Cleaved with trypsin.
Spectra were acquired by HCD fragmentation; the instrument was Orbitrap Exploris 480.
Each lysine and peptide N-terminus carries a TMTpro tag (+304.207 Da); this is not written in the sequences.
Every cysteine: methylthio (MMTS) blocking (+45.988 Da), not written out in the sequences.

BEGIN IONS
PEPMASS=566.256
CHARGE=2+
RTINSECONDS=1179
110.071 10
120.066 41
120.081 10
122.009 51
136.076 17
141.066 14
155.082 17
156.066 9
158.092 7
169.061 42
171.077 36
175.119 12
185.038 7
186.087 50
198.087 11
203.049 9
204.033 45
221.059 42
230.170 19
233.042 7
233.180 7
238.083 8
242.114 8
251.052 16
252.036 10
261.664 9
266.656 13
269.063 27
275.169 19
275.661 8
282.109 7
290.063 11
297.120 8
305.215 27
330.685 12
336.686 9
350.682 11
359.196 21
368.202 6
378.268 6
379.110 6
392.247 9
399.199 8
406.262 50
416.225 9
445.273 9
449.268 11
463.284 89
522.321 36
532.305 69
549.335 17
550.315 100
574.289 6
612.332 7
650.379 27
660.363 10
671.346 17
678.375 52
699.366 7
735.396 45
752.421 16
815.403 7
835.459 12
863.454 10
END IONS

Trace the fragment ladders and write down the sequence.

The 2+ precursor ion, m/z 566.256, has neutral mass 1130.497 Da.

Beginning at a proton (1.007), read the b ions from the N-terminus:
b1 406.262: +405.255 = T with the terminal +304.21
b2 463.284: +57.022 = G
b3 550.315: +87.031 = S
b4 678.375: +128.060 = Q
b5 735.396: +57.021 = G
b6 863.454: +128.058 = Q
Remainder from the last b ion to MH+ minus water: 250.04 = a gap (could be C(+45.99) + T, in either order)

Sequence with mass gaps: TGSQGQ<gap 250.04>.

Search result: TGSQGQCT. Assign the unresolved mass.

C(+45.99)T weighs 250.045, for the gap of 250.04.
The peptide's calculated mass is 1130.502 Da.

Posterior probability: 0.99
Interpreted peaks:
y1: 120.066
internal-QG-CO: 158.092
internal-QG: 186.087
y2-H2O: 251.052
y2: 269.063
intact tag: 305.215
a1: 378.268
y3-H2O: 379.110
b1: 406.262
b2-H2O: 445.273
b2: 463.284
a3: 522.321
b3-H2O: 532.305
b3: 550.315
a4: 650.379
b4-H2O: 660.363
b4: 678.375
b5: 735.396
a6: 835.459
b6: 863.454